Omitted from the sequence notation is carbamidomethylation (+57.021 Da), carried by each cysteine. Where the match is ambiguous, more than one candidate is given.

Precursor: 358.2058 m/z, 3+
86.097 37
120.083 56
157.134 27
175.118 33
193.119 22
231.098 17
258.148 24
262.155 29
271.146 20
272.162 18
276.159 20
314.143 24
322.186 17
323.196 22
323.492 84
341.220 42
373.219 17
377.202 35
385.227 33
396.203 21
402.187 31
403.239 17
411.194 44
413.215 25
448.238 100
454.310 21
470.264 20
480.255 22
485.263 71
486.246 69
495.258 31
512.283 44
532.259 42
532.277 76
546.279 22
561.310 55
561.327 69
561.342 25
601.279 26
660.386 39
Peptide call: AANGVVLATEK
Confidence in the match: very strong
Other contenders: none
PTMs: none; Elemental formula: C46H81N13O16; Theoretical neutral mass: 1071.5924 Da; Intensity explained: 33%; Bond coverage: 6 of 10; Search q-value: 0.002; Protein match: Proteasome subunit alpha type-2 (PSMA2, P25787); Location: 40-50; Measured neutral mass: 1071.596 Da; Residues the ladder does not order: A1-G4, E10-K11
Fragment assignments: 86.097 = Imm-L/I, 258.148 = y2-H2O, 272.162 = y5-H2O(2+), 276.159 = y2, 314.143 = b4, 322.186 = y6-NH3(2+), 377.202 = y3, 413.215 = b5, 448.238 = y4, 495.258 = b6-NH3, 512.283 = b6, 561.327 = y5, 660.386 = y6

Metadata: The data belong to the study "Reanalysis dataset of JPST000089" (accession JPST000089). Origin (species): Homo sapiens. Sample conditions: strain: TIG-120; material: dermal fibroblast cells. The protease here was trypsin. The instrument used was TripleTOF 5600.